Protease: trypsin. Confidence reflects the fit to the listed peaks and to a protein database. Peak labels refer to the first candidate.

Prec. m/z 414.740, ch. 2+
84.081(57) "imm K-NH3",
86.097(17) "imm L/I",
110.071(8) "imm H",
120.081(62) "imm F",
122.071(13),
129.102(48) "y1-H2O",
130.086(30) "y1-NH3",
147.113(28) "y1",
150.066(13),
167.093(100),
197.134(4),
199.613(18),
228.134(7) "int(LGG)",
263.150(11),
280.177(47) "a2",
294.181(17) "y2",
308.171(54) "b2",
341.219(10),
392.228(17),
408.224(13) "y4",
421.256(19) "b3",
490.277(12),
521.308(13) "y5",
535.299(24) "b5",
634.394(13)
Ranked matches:
1) (cam)-LHLGGFK: 0.45
2) LH(cam)LGGFK: 0.20
Too few site-determining ions to place the modification firmly.
Measured neutral mass: 827.465 Da